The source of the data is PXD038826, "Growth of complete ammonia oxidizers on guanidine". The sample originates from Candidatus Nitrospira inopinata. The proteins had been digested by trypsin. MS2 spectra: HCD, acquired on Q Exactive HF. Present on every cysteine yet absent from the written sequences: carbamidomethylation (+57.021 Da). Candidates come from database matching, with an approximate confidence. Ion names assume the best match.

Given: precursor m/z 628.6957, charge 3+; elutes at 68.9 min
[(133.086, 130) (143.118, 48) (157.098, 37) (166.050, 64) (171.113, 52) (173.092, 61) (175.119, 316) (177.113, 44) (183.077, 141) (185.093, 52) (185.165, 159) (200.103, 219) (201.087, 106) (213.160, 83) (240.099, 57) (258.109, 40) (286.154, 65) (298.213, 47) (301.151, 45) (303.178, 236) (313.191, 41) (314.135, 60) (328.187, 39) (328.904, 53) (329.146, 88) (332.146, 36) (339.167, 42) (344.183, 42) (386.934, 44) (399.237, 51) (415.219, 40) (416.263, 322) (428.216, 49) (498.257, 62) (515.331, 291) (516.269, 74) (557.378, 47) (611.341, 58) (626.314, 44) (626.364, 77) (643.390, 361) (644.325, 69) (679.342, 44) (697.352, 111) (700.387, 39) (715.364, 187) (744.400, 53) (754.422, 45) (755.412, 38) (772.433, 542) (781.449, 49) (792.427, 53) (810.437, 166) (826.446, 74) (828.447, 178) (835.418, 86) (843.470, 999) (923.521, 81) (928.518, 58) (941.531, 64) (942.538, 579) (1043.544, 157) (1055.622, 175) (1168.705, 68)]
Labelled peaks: 175.119 [y1+] | 303.178 [y2+] | 416.263 [y3+] | 515.331 [y4+] | 643.390 [y5+] | 772.433 [y6+] | 843.470 [y7+] | 942.538 [y8+] | 1055.622 [y9+] | 1168.705 [y10+] | 200.103 [b2+] | 301.151 [b3+] | 644.325 [b6+] | 715.364 [b7+] | 828.447 [b8+] | 941.531 [b9+] | 286.154 [y2-NH3+] | 399.237 [y3-NH3+] | 626.364 [y5-NH3+] | 754.422 [y6-H2O+] | 755.412 [y6-NH3+] | 826.446 [y7-NH3+] | 183.077 [b2-NH3+] | 626.314 [b6-H2O+] | 697.352 [b7-H2O+] | 810.437 [b8-H2O+] | 923.521 [b9-H2O+] | 143.118 [internal VA-CO] | 171.113 [internal VA] | 173.092 [internal AE-CO] | 185.165 [internal LV-CO] | 201.087 [internal AE] | 213.160 [internal LV] | 240.099 [internal EQ-H2O] | 258.109 [internal EQ] | 298.213 [internal LAL] | 314.135 [internal TTE-H2O] | 329.146 [internal AEQ] | 332.146 [internal TTE] | 344.183 [internal TEL] | 415.219 [internal TELA] | 428.216 [internal VAEQ]
Best match: AQTTELALLVAEQVLQR selected as M+1
Confidence in the match: secure, 99%
Modified residues: none
Calculated mass: 1882.0524 Da
Share of listed intensity explained: 83%
Species: Candidatus Nitrospira
Observed mass: 1883.065 Da (M+1 peak)